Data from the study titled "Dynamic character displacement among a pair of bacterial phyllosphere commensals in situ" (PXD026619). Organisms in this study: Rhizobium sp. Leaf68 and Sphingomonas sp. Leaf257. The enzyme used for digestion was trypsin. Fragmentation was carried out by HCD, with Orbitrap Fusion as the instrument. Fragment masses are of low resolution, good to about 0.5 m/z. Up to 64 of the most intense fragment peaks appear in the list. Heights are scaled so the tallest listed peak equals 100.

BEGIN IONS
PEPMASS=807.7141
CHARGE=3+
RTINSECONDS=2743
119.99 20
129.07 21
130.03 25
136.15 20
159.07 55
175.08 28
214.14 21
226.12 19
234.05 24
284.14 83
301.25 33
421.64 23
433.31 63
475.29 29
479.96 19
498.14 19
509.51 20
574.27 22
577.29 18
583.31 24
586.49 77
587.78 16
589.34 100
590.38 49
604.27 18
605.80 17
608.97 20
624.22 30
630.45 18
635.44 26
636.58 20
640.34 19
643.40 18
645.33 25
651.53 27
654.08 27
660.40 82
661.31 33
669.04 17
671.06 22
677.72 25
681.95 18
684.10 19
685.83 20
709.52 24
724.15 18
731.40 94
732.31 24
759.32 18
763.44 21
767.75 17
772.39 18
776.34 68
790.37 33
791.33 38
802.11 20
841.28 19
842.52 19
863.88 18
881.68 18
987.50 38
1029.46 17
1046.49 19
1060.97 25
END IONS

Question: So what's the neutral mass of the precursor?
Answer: Taking the proton mass 1.00728 off the m/z and then multiplying by 3 gives 2420.120 Da.

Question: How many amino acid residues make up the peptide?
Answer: It contains 24 residues.

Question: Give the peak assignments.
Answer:
  234.05 y_2
  433.31 y_4
  589.34 y_6
  660.40 y_7
  731.40 y_8
  987.50 y_11
  586.49 y_13^2
  724.15 y_16^2
  1060.97 y_22^2
  301.25 b_2
  776.34 b_6
  1046.49 b_9
  881.68 b_17^2
  129.07 y_1-H2O
  284.14 b_2-NH3
  1029.46 b_9-NH3
  643.40 y_7-NH3 or b_5-H2O
  759.32 b_6-NH3 or y_17^2
  802.11 precursor-H2O^3
  119.99 immonium F
  159.07 immonium W
  590.38 y_6+i
  732.31 y_8+i

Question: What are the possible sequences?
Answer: WNC[Carbamidomethyl]EADKAAFGPSGAQAAGVAQSK
Assignment confidence: 0.99

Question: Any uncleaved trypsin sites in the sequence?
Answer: 1, located after K7.

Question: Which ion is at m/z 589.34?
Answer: The signal at m/z 589.34 corresponds to y_6, namely the last 6 residues (GVAQSK), charge 1+.